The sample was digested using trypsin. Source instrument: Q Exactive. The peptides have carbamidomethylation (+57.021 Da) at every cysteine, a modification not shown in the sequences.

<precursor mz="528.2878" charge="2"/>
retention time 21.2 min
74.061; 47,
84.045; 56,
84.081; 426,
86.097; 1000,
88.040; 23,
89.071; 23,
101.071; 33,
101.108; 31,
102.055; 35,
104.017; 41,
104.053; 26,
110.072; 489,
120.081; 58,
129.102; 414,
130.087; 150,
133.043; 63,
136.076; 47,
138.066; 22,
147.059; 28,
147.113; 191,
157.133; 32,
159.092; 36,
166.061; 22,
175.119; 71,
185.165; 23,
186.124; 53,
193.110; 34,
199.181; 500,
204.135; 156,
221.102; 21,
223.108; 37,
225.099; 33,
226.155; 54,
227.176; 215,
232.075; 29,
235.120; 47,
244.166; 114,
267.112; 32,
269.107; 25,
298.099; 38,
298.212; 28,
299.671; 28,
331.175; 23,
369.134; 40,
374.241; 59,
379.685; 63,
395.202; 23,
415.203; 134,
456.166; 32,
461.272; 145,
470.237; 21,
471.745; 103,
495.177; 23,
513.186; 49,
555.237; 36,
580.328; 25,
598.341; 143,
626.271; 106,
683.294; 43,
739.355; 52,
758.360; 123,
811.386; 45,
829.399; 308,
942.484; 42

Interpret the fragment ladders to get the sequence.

Given a precursor m/z of 528.2878 and a charge of 2+, the neutral mass equals 1054.561 Da.

The y series is read from the C-terminus and starts from water plus a proton (19.018):
y1 147.113: +128.095 = K
y2 204.135: +57.022 = G
y4 374.241: +170.106 = a gap that fits A + V, or G + L/I (order open)
y5 461.272: +87.031 = S
y7 758.360: +297.088 = a gap that fits C(+57.02) + H (order open)
y8 829.399: +71.039 = A
y9 942.484: +113.085 = L/I
From the last y ion up to MH+: 113.08 = L/I

b-ion ladder, read starting at the N-terminus, from a single proton (1.007):
b2 227.176: +226.169 = tentatively L/I + L/I
b3 298.212: +71.036 = A
b(n) 739.355: +441.143 = a stretch that the mass alone does not identify
Final b -> MH+ less water: 298.20 = a stretch that the mass alone does not identify

Across the two ladders, b 739.355 to the complement of y 374.241: 57.02 = G
Across the two ladders, b 739.355 to the complement of y 204.135: 113.09 = L/I

Partial sequence: LLA{297.088}SGLGK. I and L are not distinguished.

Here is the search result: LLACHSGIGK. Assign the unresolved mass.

The gap of 297.088 is C[Carbamidomethyl]H, calculated 297.090.
Peptide mass: 1054.559 Da (calculated).

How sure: secure, 99%
Peak assignments:
  84.081 immonium K-NH3
  86.097 immonium L/I
  101.108 immonium K
  110.072 immonium H
  129.102 y1-H2O
  130.087 y1-NH3
  133.043 immonium C(cam)
  147.113 y1
  186.124 y2-H2O
  199.181 a2
  204.135 y2
  225.099 int HS
  227.176 b2
  232.075 int AC
  298.099 int CH
  298.212 b3
  299.671 y6++
  369.134 int ACH
  374.241 y4
  379.685 y7++
  395.202 int HSGI
  415.203 y8++
  456.166 int ACHS
  461.272 y5
  471.745 y9++
  739.355 b7
  758.360 y7
  811.386 y8-H2O
  829.399 y8
  942.484 y9